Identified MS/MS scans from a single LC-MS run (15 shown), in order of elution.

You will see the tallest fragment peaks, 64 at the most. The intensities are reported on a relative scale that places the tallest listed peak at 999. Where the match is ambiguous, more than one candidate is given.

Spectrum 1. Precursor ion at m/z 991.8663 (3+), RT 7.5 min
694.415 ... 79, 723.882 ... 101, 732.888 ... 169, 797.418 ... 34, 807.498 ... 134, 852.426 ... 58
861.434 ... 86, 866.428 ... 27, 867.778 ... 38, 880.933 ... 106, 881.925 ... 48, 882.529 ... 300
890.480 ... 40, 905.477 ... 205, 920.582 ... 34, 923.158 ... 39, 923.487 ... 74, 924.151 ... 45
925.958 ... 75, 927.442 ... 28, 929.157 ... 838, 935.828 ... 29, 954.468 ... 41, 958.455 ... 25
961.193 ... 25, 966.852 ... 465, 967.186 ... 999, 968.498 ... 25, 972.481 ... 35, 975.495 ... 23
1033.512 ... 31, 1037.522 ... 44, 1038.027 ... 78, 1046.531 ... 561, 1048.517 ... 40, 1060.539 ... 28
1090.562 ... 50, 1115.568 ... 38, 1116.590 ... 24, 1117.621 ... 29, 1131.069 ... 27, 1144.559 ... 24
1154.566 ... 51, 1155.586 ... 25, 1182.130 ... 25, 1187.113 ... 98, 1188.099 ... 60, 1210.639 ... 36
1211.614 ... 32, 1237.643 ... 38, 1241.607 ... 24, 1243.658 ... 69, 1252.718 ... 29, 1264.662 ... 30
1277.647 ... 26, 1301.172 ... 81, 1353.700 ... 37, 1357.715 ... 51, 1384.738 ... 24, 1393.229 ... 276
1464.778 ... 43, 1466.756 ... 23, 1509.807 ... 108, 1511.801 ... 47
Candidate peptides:
1) TMAPLVNGVHIMTVGAEEQIPAILDLALG: 0.90
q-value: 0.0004
Fragment matches: b14-H2O++ 723.88, b14++ 732.89, b17-H2O++ 852.43, b17++ 861.43, y9 882.53, b18++ 925.96, b20-H2O++ 1037.52, b20-NH3++ 1038.03, b20++ 1046.53, b11-NH3 1116.59, b23++ 1187.11, b24++ 1243.66, y12 1252.72, b12 1264.66, b25++ 1301.17, b26++ 1357.72, b27++ 1393.23, b14 1464.78, y15 1509.81

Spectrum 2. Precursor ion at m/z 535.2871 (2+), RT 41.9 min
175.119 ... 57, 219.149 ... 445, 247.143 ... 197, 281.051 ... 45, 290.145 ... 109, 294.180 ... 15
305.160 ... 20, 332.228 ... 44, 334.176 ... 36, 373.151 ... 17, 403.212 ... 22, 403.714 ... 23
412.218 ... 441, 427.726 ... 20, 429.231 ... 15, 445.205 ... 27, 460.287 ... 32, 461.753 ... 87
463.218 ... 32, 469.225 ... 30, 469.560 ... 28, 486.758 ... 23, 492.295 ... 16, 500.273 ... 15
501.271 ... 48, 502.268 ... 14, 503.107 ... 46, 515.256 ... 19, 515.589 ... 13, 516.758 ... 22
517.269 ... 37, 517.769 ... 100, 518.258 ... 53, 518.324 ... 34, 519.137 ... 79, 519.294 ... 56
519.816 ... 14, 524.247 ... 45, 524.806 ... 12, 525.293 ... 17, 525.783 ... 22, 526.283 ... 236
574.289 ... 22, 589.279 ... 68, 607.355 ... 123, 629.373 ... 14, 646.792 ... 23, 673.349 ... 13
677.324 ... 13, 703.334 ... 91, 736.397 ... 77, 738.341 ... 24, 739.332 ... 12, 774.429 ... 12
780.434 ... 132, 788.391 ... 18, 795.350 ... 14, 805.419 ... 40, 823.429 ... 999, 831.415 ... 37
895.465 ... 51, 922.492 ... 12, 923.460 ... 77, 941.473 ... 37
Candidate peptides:
1) FVSEFQGKK: 0.99
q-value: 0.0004
Fragment matches: a2 219.15, b2 247.14, y3 332.23, b3 334.18, y7-H2O++ 403.21, y7-H2O++ 13C 403.71, y7++ 412.22, b4-H2O 445.21, y4 460.29, y8++ 461.75, b4 463.22, precursor-H2O++ 526.28, y5 607.36, y6 736.40, b6 738.34, y7-H2O 805.42, y7 823.43, a8 895.47, y8 922.49, b8 923.46

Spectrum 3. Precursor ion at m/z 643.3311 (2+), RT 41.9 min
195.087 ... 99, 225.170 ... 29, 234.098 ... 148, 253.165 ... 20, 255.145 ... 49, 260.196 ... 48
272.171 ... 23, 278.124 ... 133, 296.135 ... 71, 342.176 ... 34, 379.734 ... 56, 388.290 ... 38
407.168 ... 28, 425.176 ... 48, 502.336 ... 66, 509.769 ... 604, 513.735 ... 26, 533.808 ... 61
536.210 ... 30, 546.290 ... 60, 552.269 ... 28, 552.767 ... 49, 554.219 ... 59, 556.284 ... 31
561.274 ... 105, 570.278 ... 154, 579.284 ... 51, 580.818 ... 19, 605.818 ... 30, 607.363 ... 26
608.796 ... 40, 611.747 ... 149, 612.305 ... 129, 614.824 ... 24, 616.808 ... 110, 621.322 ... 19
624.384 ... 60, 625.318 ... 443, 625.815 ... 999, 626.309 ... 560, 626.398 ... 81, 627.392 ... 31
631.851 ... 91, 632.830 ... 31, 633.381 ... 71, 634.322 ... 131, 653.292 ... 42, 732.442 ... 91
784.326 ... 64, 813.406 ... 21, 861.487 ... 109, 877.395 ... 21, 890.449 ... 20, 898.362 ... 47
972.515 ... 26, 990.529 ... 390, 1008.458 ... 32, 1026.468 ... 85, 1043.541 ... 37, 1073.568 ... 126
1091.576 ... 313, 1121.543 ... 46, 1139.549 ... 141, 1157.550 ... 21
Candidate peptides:
1) GHTEEVMNKLK: 0.99
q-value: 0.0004
Fragment matches: b2 195.09, y2 260.20, b3-H2O 278.12, b3 296.14, y3 388.29, b4-H2O 407.17, b4 425.18, y4 502.34, b9++ 513.74, b5-H2O 536.21, y9++ 546.29, b5 554.22, b10-H2O++ 561.27, b10++ 570.28, y10-H2O++ 605.82, y10++ 614.82, y5 633.38, precursor-H2O++ 634.32, b6 653.29, y6 732.44, b7 784.33, y7 861.49, b8 898.36, y8-H2O 972.52, y8 990.53, b9-H2O 1008.46, b9 1026.47, y9-H2O 1073.57, y9 1091.58, b10-H2O 1121.54, b10 1139.55

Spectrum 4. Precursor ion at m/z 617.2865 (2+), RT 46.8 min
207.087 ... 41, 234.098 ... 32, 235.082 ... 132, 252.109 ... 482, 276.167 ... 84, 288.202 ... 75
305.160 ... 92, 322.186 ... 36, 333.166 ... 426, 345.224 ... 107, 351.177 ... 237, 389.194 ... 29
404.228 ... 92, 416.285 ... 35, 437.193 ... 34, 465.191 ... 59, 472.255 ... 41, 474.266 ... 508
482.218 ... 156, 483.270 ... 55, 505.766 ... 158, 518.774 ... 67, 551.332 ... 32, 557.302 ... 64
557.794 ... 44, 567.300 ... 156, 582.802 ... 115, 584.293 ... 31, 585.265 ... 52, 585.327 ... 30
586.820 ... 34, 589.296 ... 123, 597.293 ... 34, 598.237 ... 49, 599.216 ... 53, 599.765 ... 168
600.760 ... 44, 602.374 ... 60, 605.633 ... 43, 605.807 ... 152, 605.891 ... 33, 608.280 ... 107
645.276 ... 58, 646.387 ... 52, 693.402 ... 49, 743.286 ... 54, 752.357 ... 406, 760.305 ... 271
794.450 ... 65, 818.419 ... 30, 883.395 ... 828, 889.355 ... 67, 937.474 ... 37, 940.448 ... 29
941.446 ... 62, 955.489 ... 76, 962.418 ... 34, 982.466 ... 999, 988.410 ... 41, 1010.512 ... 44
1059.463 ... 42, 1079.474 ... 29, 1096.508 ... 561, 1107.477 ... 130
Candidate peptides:
1) HNVMYDEVAR: 0.99
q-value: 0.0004
Fragment matches: b2-H2O 234.10, b2-NH3 235.08, b2 252.11, b3-H2O 333.17, y3 345.22, b3 351.18, b4-NH3 465.19, y4 474.27, b4 482.22, y5 589.30, precursor-H2O++ 608.28, b5 645.28, b6-NH3 743.29, y6 752.36, b6 760.31, y7 883.40, b7 889.36, y8 982.47, b8 988.41, b9 1059.46, y9-NH3 1079.47, y9 1096.51

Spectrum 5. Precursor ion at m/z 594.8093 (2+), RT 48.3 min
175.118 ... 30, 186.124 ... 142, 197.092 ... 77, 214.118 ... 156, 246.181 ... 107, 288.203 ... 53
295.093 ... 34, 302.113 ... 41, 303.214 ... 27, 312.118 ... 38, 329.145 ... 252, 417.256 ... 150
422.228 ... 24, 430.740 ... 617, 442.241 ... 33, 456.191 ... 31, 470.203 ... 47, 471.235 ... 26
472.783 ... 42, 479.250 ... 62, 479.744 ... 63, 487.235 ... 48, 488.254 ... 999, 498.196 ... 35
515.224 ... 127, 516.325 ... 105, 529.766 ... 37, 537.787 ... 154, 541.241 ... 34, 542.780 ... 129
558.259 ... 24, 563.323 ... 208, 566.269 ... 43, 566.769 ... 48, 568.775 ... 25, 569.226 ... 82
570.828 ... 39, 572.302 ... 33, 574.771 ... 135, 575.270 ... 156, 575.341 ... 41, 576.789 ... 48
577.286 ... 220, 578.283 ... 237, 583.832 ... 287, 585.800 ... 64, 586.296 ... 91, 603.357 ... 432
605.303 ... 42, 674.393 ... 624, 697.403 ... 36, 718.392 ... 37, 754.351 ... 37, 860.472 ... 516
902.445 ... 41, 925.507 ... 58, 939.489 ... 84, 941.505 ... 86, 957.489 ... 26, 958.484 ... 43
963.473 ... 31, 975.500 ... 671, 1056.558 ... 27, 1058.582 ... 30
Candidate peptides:
1) NVDWASVNKR: 0.99
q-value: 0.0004
Fragment matches: y1 175.12, a2 186.12, b2-NH3 197.09, b2 214.12, internal DW 302.11, y2 303.21, b3-NH3 312.12, b3 329.15, y3 417.26, y7-NH3++ 422.23, y7++ 430.74, y8-H2O++ 479.25, y8-NH3++ 479.74, y8++ 488.25, b4-NH3 498.20, b4 515.22, y4 516.33, y9++ 537.79, precursor-H2O++ 585.80, precursor-NH3++ 586.30, y5 603.36, y6 674.39, b7-H2O 754.35, y7 860.47, y8-H2O 957.49, y8 975.50, y9-H2O 1056.56

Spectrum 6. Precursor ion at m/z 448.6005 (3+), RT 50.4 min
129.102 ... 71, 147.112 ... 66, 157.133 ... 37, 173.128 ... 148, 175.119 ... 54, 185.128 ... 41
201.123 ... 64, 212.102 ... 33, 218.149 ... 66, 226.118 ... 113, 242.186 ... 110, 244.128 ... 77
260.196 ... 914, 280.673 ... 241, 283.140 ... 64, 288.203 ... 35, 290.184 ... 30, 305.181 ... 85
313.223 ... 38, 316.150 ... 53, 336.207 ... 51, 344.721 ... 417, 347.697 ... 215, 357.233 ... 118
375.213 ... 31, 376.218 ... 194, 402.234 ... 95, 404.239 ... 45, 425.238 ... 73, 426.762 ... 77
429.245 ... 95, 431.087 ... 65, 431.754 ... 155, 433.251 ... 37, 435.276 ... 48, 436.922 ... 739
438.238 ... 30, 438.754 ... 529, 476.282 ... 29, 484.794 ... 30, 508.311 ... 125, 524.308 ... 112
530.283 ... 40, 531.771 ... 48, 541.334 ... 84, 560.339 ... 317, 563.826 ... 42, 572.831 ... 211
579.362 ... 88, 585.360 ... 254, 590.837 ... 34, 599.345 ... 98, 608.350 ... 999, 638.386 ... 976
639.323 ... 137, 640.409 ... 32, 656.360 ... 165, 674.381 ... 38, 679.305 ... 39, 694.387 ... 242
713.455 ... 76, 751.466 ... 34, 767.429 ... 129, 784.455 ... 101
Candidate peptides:
1) KAELVDKIAASAK: 0.99
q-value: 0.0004
Fragment matches: y1-H2O 129.10, y1 147.11, internal IA-CO 157.13, internal IA 185.13, y2-NH3 201.12, y2 218.15, internal KI 242.19, internal DK 244.13, y6++ 280.67, y3 305.18, internal KIA 313.22, y7-NH3++ 336.21, y7++ 344.72, y4 376.22, y8++ 402.23, b4-NH3 425.24, y5-H2O 429.25, b9-NH3++ 476.28, b9++ 484.79, y10++ 508.31, b5-NH3 524.31, b5 541.33, y6 560.34, b11++ 563.83, y11++ 572.83, b12-NH3++ 590.84, b12++ 599.35, y12++ 608.35, b6 656.36, b7-NH3 767.43, b7 784.46

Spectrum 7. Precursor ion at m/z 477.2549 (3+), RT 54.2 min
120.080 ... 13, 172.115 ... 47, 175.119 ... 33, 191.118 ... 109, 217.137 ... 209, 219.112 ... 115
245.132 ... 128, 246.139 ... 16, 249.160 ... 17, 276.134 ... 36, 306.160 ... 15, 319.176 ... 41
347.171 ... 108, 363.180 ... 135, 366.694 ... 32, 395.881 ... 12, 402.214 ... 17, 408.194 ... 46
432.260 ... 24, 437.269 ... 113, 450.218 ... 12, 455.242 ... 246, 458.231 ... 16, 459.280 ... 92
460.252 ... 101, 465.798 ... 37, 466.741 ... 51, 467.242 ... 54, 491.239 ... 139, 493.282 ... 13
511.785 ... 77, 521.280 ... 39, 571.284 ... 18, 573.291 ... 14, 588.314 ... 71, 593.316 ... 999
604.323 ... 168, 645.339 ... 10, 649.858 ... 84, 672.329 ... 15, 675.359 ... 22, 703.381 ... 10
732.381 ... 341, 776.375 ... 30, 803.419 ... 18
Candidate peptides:
1) MIYIPPPDKEAR: 0.90
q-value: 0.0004
Fragment matches: y1 175.12, a2 217.14, b2 245.13, y10+++ 395.88, b3 408.19, y8++ 455.24, a4 493.28, y9++ 511.79, b4 521.28, y10++ 593.32, y11++ 649.86

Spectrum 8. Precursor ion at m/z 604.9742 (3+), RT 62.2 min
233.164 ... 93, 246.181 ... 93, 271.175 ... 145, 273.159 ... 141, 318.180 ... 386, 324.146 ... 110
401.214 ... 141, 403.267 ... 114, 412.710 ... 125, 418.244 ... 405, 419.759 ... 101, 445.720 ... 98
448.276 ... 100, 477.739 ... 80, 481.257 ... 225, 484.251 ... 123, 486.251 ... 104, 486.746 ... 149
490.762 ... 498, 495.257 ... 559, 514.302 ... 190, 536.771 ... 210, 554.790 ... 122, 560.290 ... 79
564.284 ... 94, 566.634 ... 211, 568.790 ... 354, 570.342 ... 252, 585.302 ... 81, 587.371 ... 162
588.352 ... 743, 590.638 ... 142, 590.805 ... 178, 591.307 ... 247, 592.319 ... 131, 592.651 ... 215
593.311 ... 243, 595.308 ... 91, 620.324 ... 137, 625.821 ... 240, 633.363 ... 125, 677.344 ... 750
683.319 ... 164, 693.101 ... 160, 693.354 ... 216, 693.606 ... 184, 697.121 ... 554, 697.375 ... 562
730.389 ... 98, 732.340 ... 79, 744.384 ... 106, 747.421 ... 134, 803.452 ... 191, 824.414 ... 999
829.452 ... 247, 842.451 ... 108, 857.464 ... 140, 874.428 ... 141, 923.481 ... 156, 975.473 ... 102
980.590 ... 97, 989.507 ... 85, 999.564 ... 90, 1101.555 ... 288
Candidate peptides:
1) DAGKKNEFVFGGDITSK: 0.90
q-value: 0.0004
Fragment matches: y8++ 412.71, b8++ 445.72, y4 448.28, b9-H2O++ 486.25, b9-NH3++ 486.75, b9++ 495.26, y16+++ 566.63, b10++ 568.79, y6 620.32, y7 677.34, b13++ 683.32, y8 824.41, y9 923.48, b9 989.51

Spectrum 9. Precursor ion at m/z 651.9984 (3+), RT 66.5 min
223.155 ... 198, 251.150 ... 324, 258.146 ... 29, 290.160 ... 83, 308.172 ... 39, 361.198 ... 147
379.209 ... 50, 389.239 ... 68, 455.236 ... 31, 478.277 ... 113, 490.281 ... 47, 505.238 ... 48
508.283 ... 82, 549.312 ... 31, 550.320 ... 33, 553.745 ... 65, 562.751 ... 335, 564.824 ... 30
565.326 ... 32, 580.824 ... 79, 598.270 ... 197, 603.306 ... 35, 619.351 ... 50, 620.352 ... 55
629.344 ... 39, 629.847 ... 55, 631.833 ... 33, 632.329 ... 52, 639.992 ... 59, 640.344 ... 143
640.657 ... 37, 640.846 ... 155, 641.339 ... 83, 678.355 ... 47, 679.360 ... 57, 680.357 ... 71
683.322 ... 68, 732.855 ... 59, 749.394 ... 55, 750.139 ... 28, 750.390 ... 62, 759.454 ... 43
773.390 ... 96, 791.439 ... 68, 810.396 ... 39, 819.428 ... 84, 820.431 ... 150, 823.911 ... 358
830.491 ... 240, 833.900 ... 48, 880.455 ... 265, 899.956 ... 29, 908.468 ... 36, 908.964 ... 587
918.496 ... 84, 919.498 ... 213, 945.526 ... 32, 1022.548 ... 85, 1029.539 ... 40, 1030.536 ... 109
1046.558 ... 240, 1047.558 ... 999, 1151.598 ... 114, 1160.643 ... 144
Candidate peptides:
1) HGLTGEREEDAIGVMALR: 0.99
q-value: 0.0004
Fragment matches: b3-H2O 290.16, b3 308.17, y4 490.28, b9++ 505.24, b10-H2O++ 553.75, b10++ 562.75, b11++ 598.27, y6-NH3 629.34, y12++ 680.36, b13++ 683.32, b14++ 732.86, y7 759.45, y14++ 773.39, y15++ 823.91, y8 830.49, b16++ 833.90, y16++ 880.46, y17-H2O++ 899.96, y17++ 908.96, y9 945.53

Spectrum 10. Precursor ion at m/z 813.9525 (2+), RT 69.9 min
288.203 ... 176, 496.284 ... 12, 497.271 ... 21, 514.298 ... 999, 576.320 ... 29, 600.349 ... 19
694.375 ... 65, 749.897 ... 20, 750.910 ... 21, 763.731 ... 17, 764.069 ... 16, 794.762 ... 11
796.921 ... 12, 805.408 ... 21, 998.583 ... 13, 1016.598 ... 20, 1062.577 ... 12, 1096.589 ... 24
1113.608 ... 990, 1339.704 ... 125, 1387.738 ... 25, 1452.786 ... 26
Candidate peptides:
1) VILMGNLTRDPEIR: 0.85
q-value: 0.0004
Fragment matches: y2 288.20, y4-H2O 496.28, y4-NH3 497.27, b9 998.58, b10-NH3 1096.59, b10 1113.61, b12 1339.70, b13 1452.79

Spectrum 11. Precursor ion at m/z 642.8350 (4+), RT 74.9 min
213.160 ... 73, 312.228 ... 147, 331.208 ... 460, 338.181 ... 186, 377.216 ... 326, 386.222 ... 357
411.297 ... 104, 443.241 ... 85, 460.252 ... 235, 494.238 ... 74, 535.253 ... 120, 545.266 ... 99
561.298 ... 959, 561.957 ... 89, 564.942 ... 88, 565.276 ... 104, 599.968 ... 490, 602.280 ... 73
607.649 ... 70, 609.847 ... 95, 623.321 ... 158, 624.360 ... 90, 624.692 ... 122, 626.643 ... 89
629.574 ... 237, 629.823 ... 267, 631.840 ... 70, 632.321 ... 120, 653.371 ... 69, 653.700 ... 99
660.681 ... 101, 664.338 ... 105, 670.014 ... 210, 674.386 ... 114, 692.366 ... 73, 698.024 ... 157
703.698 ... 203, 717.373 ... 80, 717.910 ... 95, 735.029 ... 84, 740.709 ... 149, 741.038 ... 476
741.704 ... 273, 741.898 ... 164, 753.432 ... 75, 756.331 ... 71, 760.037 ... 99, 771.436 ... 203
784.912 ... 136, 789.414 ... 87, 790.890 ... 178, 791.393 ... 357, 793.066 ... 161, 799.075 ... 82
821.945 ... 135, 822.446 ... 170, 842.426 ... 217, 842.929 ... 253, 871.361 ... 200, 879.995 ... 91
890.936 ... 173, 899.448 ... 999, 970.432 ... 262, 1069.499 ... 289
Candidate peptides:
1) VENRVDMTRPLGLSDNPLTEGVR: 0.90
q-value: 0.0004
Fragment matches: y3 331.21, y7-H2O++ 377.22, y7++ 386.22, y8++ 443.24, y4 460.25, y5 561.30, b15+++ 561.96, b16+++ 599.97, b17+++ 632.32, b18+++ 670.01, y6 674.39, b19+++ 703.70, y7-H2O 753.43, y7 771.44, b14++ 784.91, b15++ 842.43, b15++ 13C 842.93, b16-NH3++ 890.94, b16++ 899.45

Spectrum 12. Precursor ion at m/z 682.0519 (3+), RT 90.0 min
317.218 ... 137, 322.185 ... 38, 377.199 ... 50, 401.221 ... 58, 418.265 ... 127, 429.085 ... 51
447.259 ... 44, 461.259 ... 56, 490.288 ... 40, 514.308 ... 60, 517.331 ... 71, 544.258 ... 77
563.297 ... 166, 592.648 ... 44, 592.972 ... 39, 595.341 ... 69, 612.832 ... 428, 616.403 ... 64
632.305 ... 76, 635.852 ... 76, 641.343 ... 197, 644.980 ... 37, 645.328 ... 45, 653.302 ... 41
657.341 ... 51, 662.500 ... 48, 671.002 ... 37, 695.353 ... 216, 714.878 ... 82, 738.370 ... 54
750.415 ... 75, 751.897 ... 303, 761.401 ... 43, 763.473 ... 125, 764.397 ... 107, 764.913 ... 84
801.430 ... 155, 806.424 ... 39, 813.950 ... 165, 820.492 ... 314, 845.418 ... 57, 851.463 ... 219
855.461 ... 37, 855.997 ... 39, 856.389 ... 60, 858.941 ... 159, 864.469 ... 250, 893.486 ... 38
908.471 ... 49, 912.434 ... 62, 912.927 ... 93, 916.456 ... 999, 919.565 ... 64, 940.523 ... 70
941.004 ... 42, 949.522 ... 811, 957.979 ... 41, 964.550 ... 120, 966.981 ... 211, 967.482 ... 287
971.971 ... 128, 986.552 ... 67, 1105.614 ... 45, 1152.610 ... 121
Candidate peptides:
1) RVDLPSLSAGEVGFVVTGIK: 0.90
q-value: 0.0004
Fragment matches: y3 317.22, y4 418.27, internal FVVT 447.26, b9-H2O++ 461.26, y5 517.33, b11++ 563.30, b12++ 612.83, y6 616.40, b13++ 641.34, b14++ 714.88, y7 763.47, b16++ 813.95, y8 820.49, b8-NH3 851.46, b17-H2O++ 855.46, b17++ 864.47, y9 919.57, b19-H2O++ 940.52, b19-NH3++ 941.00, b19++ 949.52

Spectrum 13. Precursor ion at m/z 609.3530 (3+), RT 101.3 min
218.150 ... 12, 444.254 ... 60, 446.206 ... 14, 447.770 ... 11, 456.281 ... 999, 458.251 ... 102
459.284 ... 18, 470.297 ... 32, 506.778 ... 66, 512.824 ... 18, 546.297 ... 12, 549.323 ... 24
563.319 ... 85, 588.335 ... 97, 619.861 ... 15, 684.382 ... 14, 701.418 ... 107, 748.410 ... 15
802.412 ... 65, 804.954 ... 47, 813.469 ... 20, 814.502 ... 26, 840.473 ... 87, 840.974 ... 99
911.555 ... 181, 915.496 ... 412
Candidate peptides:
1) ISNMKDLLPILEQIAK: 0.99
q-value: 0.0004
Fragment matches: y2 218.15, b4 446.21, y8-NH3++ 447.77, y8++ 456.28, b8++ 458.25, internal KDLL 470.30, b9++ 506.78, y9++ 512.82, b10++ 563.32, y5 588.34, b11++ 619.86, b12++ 684.38, y6 701.42, b13++ 748.41, b7 802.41, b14++ 804.95, y14++ 813.47, y7 814.50, b15++ 840.47, b15++ 13C 840.97, y8 911.56, b8 915.50

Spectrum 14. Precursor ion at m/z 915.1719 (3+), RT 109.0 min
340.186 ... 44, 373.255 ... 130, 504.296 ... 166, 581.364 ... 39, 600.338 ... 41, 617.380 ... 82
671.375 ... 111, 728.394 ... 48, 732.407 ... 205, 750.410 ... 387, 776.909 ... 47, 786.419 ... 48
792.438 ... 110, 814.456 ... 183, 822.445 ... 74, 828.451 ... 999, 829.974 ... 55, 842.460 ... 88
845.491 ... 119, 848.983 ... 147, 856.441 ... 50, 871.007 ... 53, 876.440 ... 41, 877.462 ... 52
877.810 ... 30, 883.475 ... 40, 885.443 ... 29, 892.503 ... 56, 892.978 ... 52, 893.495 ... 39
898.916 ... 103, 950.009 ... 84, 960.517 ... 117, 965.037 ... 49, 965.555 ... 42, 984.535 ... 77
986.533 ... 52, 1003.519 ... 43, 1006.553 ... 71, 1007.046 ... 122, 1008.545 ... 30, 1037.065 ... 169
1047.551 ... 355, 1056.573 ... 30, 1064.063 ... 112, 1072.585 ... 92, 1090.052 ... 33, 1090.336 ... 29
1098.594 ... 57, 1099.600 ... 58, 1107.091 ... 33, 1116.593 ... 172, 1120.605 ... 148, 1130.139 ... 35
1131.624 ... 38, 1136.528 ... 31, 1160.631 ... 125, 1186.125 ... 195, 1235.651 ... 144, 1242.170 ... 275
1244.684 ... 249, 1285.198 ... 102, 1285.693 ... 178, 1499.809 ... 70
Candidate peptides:
1) LFPELAGSSTLKPEIISDLDLMVVR: 0.99
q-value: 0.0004
Fragment matches: internal PEL 340.19, y3 373.26, y4 504.30, b5 600.34, y5 617.38, b6 671.38, b7 728.39, y6 732.41, y13++ 750.41, b15++ 792.44, y14++ 814.46, y23+++ 828.45, y7 845.49, b16++ 848.98, y15++ 871.01, b17++ 892.50, b18++ 950.01, y8 960.52, y17++ 965.04, b19++ 1006.55, b19++ 13C 1007.05, y18++ 1008.55, y19++ 1037.07, y9 1047.55, b20++ 1064.06, y20++ 1072.59, b11 1116.59, b21++ 1120.61, y10 1160.63, b22++ 1186.13, b23++ 1235.65, y23++ 1242.17, b12 1244.68, b24++ 1285.20, b24++ 13C 1285.69, y13 1499.81

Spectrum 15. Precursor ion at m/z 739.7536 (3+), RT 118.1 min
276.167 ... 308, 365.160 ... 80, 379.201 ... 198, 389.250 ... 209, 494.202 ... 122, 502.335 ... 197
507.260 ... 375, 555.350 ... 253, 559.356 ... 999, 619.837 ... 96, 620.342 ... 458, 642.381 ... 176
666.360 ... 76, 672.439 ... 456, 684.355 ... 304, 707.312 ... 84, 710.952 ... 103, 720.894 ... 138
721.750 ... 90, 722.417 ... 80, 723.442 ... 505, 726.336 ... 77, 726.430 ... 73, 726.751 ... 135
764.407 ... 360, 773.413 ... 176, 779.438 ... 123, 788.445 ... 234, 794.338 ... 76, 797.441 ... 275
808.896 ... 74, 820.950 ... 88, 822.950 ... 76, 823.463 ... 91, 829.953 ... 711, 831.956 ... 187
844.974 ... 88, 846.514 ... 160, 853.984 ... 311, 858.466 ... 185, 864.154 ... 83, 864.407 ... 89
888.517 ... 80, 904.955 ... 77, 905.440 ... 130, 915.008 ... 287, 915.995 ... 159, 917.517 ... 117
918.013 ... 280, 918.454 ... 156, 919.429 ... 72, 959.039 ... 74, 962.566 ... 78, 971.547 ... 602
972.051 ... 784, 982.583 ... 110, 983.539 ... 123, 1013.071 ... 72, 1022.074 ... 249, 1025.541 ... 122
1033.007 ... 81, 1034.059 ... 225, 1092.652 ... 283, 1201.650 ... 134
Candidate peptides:
1) GILTGLSVPEFSSGSILGILTR: 0.90
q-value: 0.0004
Fragment matches: y2 276.17, y3 389.25, y4 502.34, b6 555.35, y5 559.36, b7 642.38, y6 672.44, b8-H2O 723.44, y15-H2O++ 779.44, y15++ 788.45, y16-H2O++ 822.95, y16++ 831.96, b12 1201.65

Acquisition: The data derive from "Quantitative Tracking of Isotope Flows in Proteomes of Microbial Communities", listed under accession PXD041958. The study develops a proteomic stable isotope probing method that identifies and quantifies 15N incorporation into thousands of proteins from microbial community samples. It was validated with acid mine drainage biofilm standards of known 15N enrichment and then used to follow 15N flow from established into regrowing biofilms over time. These runs are repeat injections of one dynamic SIP sample at the first time point. Sample conditions: organism: acid mine drainage microbial community; material: biofilm; time: time point 0; setting: laboratory bioreactor, 40 °C, aerobic. The proteins had been digested by trypsin. Spectra were acquired by CID fragmentation; the instrument was LTQ Orbitrap Velos.